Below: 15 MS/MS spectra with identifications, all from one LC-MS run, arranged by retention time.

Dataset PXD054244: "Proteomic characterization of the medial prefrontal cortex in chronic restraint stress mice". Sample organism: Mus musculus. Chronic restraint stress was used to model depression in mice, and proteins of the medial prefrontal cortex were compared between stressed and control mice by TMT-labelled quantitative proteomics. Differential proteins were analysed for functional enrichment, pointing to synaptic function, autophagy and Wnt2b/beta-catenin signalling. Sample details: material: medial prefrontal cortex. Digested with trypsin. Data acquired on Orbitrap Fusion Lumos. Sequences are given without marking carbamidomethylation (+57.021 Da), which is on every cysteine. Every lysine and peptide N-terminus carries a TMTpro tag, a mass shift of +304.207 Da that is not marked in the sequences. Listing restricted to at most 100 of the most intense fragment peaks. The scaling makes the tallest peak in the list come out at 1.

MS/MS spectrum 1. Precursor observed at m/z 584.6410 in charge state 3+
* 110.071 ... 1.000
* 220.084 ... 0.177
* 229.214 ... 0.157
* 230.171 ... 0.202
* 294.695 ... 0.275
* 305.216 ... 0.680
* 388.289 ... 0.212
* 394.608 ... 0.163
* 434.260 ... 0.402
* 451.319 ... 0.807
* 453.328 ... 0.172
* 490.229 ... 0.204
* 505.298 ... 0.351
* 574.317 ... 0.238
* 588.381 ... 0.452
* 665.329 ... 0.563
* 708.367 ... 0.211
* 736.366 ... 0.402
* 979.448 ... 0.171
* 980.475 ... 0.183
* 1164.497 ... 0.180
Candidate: EACANENAHK
Probability: 0.99
Next best: none found
Annotation:
110.071,imm. H
451.319,y1
305.216,intact tag
665.329,b3
588.381,y2
434.260,b1
736.366,b4
505.298,b2
294.695,y2^2+
708.367,a4
979.448,b6

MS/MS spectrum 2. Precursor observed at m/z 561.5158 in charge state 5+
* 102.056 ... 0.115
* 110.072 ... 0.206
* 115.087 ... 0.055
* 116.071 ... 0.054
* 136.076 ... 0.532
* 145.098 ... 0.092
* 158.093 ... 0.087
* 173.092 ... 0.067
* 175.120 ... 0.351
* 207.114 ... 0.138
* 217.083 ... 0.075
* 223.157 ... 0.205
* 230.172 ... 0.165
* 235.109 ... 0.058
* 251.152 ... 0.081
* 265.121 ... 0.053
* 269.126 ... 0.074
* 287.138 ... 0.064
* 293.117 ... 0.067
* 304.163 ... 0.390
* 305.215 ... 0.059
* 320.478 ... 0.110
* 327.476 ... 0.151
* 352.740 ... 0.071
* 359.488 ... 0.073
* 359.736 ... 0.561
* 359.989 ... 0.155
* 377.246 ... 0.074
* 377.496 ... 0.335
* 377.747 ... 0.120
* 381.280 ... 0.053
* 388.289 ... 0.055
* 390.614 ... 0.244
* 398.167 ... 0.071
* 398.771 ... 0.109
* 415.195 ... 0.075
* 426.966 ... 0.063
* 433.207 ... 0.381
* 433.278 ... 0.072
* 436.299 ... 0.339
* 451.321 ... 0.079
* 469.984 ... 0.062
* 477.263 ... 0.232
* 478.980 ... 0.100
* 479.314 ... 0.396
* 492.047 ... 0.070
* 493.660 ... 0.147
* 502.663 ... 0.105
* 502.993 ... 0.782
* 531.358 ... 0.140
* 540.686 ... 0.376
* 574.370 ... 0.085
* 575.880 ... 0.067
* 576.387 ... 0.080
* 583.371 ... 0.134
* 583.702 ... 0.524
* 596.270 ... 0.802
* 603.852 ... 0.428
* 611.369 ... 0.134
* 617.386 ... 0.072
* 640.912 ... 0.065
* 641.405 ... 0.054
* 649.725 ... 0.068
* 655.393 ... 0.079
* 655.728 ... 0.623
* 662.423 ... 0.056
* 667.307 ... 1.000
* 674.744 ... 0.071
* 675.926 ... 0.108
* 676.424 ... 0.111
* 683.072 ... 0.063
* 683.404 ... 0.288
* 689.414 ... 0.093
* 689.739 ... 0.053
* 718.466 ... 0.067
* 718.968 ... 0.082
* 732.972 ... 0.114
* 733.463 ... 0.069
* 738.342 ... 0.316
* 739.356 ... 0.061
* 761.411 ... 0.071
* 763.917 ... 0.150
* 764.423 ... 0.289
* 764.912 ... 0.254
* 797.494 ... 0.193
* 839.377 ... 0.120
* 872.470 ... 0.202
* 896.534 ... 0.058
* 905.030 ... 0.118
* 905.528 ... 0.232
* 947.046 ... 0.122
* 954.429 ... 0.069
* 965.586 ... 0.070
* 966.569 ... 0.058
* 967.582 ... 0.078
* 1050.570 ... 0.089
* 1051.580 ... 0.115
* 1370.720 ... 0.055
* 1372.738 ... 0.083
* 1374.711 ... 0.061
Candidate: KKHEAIETDTAAYEER
Probability: 0.99
Next best: none found
Annotation:
667.307,y5
596.270,y4
502.993,b5^3+
655.728,b9^3+
136.076,imm. Y
583.702,b7^3+
479.314,b4^3+
304.163,y2
433.207,y3
540.686,b6^3+
175.120,y1
436.299,b3^3+
738.342,y6
390.614,b2^3+
110.072,imm. H
207.114,int AY-28
102.056,imm. E
689.414,b10^3+
145.098,int TA-28
158.093,y1-17
718.968,b4^2+ isotope
217.083,int TD
415.195,y3-18
617.386,b8^3+
954.429,y8
718.466,b4^2+
293.117,int YE
173.092,int TA
287.138,y2-17
305.215,intact tag
235.109,int AY
265.121,int YE-28

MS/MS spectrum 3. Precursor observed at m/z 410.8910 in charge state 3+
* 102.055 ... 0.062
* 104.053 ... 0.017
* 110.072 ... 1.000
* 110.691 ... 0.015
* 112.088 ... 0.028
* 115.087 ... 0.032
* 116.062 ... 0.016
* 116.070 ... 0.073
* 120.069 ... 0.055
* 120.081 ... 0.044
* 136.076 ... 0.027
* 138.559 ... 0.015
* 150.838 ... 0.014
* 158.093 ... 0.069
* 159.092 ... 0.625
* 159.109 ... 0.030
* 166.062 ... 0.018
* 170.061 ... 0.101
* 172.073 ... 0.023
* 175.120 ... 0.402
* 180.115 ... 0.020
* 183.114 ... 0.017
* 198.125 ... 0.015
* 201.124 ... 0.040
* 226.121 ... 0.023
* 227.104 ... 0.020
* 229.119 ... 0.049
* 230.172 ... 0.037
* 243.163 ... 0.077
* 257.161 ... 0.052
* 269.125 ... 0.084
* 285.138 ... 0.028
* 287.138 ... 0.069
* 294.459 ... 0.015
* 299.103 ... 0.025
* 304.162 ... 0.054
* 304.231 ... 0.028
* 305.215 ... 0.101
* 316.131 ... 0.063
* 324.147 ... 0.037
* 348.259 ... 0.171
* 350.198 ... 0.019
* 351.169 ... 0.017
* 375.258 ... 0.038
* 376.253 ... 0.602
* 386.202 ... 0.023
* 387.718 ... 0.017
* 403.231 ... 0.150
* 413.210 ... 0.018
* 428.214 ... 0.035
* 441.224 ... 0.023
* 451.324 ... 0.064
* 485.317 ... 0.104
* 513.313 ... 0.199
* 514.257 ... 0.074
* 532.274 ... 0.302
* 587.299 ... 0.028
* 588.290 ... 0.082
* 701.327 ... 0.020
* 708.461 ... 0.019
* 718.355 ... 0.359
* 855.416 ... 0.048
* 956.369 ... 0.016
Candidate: AHWEVER
Probability: 0.99
Next best: none found
Annotation:
110.072,imm. H
159.092,imm. W
376.253,b1
175.120,y1
718.355,y5
532.274,y4
513.313,b2
348.259,a1
403.231,y3
485.317,a2
305.215,intact tag
158.093,y1-17
287.138,y2-17
316.131,int WE
102.055,imm. E
304.162,y2
257.161,b2^2+
229.119,int EV
855.416,y6
201.124,int EV-28
324.147,int HW
428.214,y6^2+
112.088,imm. R-17
386.202,y3-17
701.327,y5-17
350.198,b3^2+
351.169,y5-17^2+

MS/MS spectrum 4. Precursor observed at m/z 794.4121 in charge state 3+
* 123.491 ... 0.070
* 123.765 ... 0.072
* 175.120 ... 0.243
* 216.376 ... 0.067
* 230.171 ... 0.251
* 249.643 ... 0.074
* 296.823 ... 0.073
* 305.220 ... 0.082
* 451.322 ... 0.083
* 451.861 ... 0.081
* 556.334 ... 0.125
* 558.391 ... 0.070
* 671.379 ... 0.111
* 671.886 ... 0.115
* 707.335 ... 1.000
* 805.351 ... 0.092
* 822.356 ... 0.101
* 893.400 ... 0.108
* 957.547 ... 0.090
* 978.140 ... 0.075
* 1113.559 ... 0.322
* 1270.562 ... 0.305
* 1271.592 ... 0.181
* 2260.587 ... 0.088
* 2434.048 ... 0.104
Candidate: KSTADTEFADGSTTGER
Probability: 0.90
Next best: none found
Annotation:
707.335,y7
1270.562,y12
175.120,y1
556.334,b5^2+
671.886,b7^2+ isotope
671.379,b7^2+
893.400,y9
822.356,y8

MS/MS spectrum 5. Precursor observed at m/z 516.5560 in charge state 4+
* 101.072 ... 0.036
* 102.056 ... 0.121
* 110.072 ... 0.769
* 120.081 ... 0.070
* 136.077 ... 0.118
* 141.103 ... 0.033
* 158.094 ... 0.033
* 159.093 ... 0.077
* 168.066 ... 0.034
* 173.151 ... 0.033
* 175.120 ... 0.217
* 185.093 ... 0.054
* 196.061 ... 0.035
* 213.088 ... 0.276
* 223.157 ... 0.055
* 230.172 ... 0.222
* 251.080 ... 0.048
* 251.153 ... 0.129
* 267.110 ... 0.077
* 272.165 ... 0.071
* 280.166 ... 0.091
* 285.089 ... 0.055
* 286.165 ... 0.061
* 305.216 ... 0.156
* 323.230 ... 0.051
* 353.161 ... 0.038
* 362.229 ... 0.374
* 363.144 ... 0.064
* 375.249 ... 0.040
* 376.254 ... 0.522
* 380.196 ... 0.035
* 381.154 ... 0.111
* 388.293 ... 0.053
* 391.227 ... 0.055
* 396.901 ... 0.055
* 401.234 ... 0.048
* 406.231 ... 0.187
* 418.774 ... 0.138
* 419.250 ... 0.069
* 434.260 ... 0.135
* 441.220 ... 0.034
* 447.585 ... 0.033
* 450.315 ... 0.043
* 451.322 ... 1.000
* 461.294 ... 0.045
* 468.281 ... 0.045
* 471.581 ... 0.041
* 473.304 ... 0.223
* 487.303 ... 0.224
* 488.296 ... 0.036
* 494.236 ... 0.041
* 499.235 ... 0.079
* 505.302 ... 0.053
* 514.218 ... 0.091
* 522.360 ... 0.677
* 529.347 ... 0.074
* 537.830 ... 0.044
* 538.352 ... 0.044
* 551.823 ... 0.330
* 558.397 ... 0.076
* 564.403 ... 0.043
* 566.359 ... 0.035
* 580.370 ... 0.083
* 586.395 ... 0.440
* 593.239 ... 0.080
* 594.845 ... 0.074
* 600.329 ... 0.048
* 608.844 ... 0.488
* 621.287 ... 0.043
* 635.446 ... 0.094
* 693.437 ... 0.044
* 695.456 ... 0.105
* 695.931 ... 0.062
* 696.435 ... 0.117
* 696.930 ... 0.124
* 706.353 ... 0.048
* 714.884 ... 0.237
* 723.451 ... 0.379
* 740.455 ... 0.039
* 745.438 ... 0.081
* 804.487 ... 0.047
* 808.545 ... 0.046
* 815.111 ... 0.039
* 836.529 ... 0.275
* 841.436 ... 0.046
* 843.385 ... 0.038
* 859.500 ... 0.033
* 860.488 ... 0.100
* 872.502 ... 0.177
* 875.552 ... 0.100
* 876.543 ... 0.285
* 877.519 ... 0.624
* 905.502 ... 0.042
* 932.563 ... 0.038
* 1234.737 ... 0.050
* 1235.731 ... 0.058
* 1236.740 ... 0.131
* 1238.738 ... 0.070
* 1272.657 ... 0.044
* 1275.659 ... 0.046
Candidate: APLHLHENPDLAK
Probability: 0.99
Next best: none found
Annotation:
451.322,y1
110.072,imm. H
522.360,y2
376.254,b1
608.844,b8^2+
586.395,b3
723.451,b4
362.229,b4^2+
551.823,b7^2+
213.088,int PD
836.529,b5
714.884,b10^2+
487.303,b6^2+
473.304,b2
406.231,b8^3+
305.216,intact tag
418.774,b5^2+
251.153,int LH
102.056,imm. E
381.154,int HEN
695.456,a4
635.446,y3
267.110,int HE
558.397,a3
363.144,int HEN-18
223.157,int LH-28
185.093,int PD-28
600.329,b8-17^2+
808.545,a5
494.236,int LHEN
380.196,int LHE
447.585,y9^3+

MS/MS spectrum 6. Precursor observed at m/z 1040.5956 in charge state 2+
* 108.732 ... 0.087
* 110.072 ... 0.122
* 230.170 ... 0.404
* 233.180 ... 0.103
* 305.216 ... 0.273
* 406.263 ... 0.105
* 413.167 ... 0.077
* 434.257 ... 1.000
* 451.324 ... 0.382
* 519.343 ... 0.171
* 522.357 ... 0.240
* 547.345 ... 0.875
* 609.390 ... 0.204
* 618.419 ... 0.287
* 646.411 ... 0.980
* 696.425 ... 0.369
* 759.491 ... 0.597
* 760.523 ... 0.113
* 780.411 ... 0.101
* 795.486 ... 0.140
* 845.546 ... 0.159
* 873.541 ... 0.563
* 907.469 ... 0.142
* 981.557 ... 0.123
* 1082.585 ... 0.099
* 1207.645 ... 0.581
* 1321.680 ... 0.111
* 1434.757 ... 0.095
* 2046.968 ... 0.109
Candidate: ELVLNPEGEVSSAK
Probability: 0.99
Next best: none found
Annotation:
434.257,b1
646.411,b3
547.345,b2
759.491,b4
1207.645,y9
873.541,b5
451.324,y1
696.425,y4
618.419,a3
305.216,intact tag
522.357,y2
609.390,y3
519.343,a2
845.546,a5
795.486,y5
981.557,y7
1321.680,y10
406.263,a1
1082.585,b7-17
1434.757,y11
413.167,int PEGE

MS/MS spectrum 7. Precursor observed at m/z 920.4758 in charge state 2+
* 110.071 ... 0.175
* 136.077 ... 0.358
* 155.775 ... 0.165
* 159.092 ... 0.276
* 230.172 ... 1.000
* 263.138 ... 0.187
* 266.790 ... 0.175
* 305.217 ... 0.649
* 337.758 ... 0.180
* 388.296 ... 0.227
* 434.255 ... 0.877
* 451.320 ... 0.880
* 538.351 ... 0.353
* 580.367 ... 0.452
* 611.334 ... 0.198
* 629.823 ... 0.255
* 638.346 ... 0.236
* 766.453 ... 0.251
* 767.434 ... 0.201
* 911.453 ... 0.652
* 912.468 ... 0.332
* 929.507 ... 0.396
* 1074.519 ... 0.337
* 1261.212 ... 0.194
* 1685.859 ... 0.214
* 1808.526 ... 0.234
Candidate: EFGSADYWEK
Probability: 0.99
Next best: none found
Annotation:
451.320,y1
434.255,b1
911.453,b6
305.217,intact tag
580.367,y2
929.507,y4
136.077,imm. Y
1074.519,b7
912.468,y4-17
159.092,imm. W
766.453,y3
638.346,b3

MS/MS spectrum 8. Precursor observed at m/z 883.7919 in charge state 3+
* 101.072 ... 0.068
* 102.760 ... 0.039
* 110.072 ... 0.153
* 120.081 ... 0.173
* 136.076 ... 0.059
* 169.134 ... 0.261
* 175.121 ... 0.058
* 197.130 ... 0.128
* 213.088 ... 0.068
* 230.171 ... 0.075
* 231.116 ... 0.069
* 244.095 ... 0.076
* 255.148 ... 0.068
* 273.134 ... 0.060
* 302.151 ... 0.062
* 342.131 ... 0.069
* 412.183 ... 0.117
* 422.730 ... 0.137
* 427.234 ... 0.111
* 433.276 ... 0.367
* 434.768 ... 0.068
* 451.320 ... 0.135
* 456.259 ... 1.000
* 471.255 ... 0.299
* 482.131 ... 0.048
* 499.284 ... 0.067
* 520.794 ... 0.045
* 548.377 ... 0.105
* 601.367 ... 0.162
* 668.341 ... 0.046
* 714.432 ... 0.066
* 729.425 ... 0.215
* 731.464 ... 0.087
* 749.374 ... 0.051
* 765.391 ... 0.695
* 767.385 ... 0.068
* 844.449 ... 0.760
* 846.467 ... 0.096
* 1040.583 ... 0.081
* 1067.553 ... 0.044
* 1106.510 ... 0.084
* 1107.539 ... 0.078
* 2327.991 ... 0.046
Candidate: GAPAQDPVFTALAPEDPPDPSPR
Probability: 0.90
Next best: none found
Annotation:
456.259,y4
844.449,b6
765.391,y7
433.276,b2
169.134,int PV-28
729.425,b5
120.081,imm. F
601.367,b4
197.130,int PV
412.183,int PAQD
1106.510,y10
1040.583,b8
244.095,int QD
342.131,int PED
101.072,imm. Q
255.148,y2-17
213.088,int DP
175.121,y1
668.341,y6

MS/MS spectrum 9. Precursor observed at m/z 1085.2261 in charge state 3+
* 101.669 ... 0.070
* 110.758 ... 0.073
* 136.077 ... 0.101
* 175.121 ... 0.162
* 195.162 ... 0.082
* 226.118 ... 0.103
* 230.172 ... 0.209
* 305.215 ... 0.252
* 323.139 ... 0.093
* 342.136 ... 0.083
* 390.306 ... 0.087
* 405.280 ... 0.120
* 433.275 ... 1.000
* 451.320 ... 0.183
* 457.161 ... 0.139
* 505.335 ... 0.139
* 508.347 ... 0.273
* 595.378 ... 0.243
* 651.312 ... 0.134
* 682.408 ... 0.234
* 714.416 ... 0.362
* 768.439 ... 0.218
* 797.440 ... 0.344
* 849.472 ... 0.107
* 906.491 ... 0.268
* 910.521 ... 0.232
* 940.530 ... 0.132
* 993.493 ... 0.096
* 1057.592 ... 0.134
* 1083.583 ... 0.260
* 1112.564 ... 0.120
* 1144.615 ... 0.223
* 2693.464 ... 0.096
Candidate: QPPSPQGSPEDDTLEQVSFLDSSGK
Probability: 0.90
Next best: none found
Annotation:
433.275,b1
714.416,b4
797.440,y5
508.347,y2
1083.583,b8
305.215,intact tag
595.378,y3
682.408,y4
910.521,y6
1144.615,y8
451.320,y1
457.161,int PEDD
1057.592,y7
405.280,a1
226.118,int PQ

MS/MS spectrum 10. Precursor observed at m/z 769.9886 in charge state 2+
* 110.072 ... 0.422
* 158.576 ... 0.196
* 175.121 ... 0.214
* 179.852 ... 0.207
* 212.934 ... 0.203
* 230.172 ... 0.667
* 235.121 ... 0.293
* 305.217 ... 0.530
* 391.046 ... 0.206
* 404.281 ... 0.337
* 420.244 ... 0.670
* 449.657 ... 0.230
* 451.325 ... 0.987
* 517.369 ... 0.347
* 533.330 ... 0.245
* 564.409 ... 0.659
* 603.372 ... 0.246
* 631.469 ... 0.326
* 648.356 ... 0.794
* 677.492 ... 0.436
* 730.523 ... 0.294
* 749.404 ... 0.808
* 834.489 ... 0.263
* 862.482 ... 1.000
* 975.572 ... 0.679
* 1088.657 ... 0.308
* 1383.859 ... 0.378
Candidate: DIDTLILK
Probability: 0.99
Next best: none found
Annotation:
862.482,b5
451.325,y1
749.404,b4
648.356,b3
975.572,b6
420.244,b1
564.409,y2
305.217,intact tag
677.492,y3
1088.657,b7
834.489,a5
533.330,b2

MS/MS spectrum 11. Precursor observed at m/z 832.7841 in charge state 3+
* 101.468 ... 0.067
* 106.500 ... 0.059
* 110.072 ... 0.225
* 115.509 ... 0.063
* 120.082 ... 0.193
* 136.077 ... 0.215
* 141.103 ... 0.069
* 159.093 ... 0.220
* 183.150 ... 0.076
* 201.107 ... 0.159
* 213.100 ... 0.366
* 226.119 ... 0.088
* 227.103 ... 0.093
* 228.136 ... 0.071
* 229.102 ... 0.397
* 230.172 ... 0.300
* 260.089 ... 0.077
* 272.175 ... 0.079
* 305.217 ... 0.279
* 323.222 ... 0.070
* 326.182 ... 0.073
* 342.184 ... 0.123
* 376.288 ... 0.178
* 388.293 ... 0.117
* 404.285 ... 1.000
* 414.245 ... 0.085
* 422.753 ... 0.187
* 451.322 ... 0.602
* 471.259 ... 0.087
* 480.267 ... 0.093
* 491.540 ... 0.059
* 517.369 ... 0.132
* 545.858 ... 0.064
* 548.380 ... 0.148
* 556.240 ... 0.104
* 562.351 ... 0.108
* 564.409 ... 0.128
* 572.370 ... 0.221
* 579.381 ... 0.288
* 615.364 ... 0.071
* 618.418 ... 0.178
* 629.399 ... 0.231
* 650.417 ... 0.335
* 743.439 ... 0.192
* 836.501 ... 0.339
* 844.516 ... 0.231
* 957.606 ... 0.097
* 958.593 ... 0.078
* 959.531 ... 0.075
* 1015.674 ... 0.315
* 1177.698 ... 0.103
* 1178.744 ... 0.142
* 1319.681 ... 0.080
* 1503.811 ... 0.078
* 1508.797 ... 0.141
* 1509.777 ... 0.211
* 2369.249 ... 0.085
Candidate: VPAGNTDCSLPMIWAQK
Probability: 0.99
Next best: none found
Annotation:
404.285,b1
451.322,y1
836.501,y4
650.417,y3
579.381,y2
305.217,intact tag
629.399,b4
572.370,b3
159.093,imm. W
743.439,b5
376.288,a1
342.184,int LPM
562.351,y2-17
556.240,int PAGNTD
226.119,int PAG
1319.681,b10

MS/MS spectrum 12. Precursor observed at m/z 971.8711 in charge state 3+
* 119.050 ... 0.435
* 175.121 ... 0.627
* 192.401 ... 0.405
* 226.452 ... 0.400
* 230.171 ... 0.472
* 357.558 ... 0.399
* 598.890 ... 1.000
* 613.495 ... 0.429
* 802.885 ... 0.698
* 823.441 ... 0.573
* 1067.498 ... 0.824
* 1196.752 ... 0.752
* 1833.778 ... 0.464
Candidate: KVFVGGLPPDIDEDEITASFR
Probability: 0.90
Next best: none found
Annotation:
598.890,b6^2+
1067.498,y9
802.885,y14^2+
175.121,y1
823.441,y7

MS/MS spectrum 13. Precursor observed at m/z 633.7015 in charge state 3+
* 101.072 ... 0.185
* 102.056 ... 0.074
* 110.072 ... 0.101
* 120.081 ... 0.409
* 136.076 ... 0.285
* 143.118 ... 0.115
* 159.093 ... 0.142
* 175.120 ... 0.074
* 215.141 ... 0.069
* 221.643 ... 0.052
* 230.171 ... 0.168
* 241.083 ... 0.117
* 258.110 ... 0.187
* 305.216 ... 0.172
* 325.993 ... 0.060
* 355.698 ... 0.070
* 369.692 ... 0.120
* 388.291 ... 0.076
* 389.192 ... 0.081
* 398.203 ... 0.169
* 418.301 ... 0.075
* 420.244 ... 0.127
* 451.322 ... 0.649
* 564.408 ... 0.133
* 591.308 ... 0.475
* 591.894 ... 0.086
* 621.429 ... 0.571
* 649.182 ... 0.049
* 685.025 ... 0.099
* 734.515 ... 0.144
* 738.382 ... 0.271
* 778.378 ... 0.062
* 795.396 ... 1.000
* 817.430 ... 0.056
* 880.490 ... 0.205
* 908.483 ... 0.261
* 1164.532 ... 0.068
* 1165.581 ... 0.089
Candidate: DGNFGLQELGLK
Probability: 0.99
Next best: none found
Annotation:
795.396,b5
451.322,y1
621.429,y3
591.308,b3
120.081,imm. F
738.382,b4
908.483,b6
880.490,a6
258.110,int QE
101.072,imm. Q
305.216,intact tag
734.515,y4
564.408,y2
420.244,b1
1165.581,b8
102.056,imm. E
778.378,b5-17

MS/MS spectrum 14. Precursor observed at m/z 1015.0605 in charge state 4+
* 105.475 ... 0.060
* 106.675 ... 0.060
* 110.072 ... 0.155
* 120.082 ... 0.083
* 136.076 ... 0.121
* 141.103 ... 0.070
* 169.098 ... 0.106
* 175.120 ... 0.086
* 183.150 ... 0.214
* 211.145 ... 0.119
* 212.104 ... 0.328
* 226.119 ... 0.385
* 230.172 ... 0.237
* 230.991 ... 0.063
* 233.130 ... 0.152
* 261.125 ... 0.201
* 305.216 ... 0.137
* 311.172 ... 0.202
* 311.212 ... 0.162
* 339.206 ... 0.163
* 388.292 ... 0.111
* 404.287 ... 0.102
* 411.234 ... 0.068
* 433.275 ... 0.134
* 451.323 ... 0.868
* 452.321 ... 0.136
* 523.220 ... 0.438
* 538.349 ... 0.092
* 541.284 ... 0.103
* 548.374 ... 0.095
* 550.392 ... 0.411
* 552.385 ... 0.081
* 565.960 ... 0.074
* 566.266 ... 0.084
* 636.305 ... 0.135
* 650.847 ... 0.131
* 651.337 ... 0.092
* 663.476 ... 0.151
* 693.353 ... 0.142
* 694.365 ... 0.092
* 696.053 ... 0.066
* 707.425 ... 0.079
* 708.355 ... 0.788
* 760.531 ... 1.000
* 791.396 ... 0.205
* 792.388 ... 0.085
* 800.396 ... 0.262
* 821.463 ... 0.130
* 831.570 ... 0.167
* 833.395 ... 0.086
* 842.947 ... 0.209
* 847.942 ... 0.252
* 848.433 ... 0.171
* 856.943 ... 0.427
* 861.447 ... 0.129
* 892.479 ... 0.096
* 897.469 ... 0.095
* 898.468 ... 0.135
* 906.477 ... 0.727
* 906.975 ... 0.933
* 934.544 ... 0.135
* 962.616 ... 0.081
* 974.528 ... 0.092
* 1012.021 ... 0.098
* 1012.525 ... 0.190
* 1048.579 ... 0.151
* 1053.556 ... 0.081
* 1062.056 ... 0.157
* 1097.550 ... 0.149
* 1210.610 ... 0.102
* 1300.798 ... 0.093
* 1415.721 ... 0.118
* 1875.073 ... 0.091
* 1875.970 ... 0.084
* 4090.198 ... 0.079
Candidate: QGPPHINHDDPSLVPNVPYFDLPAGLMAPLVK
Probability: 0.99
Next best: none found
Annotation:
760.531,y4
906.975,b14^2+ isotope
451.323,y1
708.355,b10^2+
906.477,b14^2+
523.220,int PYFD
856.943,b13^2+
550.392,y2
226.119,int PAG
212.104,int PN
800.396,b12^2+
847.942,b13-18^2+
183.150,int LP-28
791.396,b12-18^2+
311.172,int VPN
261.125,int PY
1012.525,b16^2+ isotope
848.433,b13-17^2+
831.570,y5
339.206,int LPAG
110.072,imm. H
233.130,int PY-28
663.476,y3
1048.579,b7
305.216,intact tag
934.544,b6
636.305,int PYFDL
433.275,b1
650.847,b9^2+
821.463,b5
136.076,imm. Y
211.145,int LP
1415.721,b10
169.098,int PA
541.284,int PAGLMA
1012.021,b16^2+
897.469,b14-18^2+
1300.798,y10
538.349,y7^2+
120.082,imm. F
962.616,y6
141.103,int PA-28
411.234,b5^2+

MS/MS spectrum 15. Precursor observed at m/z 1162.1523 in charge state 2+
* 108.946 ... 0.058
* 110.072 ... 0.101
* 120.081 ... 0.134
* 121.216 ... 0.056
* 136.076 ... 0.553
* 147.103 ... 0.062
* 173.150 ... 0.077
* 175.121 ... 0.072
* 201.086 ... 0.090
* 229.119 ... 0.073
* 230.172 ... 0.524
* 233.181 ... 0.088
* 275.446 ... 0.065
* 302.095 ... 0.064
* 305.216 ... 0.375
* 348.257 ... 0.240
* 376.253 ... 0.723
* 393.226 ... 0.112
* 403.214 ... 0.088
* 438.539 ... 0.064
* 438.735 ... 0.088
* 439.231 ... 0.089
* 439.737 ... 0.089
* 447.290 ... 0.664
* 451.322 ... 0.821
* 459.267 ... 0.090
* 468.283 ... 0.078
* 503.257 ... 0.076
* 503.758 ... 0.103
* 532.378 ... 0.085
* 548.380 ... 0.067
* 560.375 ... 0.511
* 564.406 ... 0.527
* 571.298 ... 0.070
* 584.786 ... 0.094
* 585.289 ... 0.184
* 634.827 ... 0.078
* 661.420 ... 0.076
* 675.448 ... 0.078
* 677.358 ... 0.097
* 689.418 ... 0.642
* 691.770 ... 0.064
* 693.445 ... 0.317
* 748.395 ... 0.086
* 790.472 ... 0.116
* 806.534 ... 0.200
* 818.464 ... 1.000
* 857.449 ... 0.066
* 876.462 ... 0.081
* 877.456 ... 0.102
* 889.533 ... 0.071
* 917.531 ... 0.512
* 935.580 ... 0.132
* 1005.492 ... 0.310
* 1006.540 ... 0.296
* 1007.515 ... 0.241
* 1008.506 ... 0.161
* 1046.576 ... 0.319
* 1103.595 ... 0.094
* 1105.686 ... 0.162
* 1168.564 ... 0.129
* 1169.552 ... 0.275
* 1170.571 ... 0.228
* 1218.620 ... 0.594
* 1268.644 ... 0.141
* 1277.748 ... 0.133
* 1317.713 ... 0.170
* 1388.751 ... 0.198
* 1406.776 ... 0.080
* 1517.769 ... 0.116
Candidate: AALEEVEGDVAELELK
Probability: 0.99
Next best: none found
Annotation:
818.464,b5
451.322,y1
376.253,b1
447.290,b2
689.418,b4
1218.620,b9
564.406,y2
917.531,b6
560.375,b3
305.216,intact tag
1046.576,b7
693.445,y3
348.257,a1
806.534,y4
1388.751,y10-18
1105.686,y7
1277.748,y9
935.580,y5
790.472,a5
1517.769,b12
1103.595,b8
201.086,int AE
532.378,a3
1406.776,y10
675.448,y3-18
661.420,a4
229.119,int EV
889.533,a6